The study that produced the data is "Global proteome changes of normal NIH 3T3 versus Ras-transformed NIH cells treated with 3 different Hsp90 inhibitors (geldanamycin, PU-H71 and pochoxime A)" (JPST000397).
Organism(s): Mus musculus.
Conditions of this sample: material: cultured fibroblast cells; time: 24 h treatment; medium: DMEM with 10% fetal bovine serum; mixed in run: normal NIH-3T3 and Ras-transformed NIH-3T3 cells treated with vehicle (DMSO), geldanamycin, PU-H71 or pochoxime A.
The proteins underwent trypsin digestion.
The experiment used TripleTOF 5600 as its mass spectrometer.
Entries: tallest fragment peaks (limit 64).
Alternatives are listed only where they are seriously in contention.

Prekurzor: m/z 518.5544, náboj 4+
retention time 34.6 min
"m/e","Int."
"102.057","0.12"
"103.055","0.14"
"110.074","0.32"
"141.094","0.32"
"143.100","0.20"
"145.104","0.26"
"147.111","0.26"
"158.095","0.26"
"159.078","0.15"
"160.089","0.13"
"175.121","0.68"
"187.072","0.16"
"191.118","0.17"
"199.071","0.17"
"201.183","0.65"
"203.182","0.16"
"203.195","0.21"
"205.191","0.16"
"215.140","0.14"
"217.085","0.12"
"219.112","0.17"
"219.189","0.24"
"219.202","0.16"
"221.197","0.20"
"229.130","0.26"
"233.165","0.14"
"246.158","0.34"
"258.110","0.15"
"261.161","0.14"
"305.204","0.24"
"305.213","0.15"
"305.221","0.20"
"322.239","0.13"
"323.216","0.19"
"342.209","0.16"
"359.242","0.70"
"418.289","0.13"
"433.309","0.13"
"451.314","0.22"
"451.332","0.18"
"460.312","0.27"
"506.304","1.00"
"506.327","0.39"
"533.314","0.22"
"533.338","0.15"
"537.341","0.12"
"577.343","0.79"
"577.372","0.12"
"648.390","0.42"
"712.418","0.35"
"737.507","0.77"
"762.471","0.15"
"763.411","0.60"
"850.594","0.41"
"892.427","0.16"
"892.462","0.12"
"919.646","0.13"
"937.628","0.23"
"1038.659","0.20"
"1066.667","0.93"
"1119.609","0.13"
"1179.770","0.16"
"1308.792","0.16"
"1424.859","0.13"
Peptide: (itraq8)-K(itraq8)ISEIEDAAFLAR
P(correct): 99%
Molecular formula: C79[13C]14H155N23[15N]2O27; Protein: Erlin-2 (Erlin2, Q8BFZ9); Position in protein: 241-253; Observed mass: 2070.188 Da; Order not fixed by the main ion series: none
Labelled peaks: y4 506.304 | b4 1066.667 | y5 577.343 | b1 737.507 | y3 359.242 | y1 175.121 | y7 763.411 | y6 648.390 | b2 850.594 | b7(2+) 712.418 | y2 246.158 | b3-H2O(2+) 460.312 | y1-NH3 158.095 | y2-NH3 229.130 | b3 937.628 | internal AF-CO 191.118 | internal AF 219.112 | internal DA 187.072 | y3-NH3 342.209 | b5 1179.770 | b6 1308.792 | tag ion 305.213 | internal DA-CO 159.078 | internal DAA 258.110 | internal FL-CO 233.165 | internal FL 261.161 | y8 892.462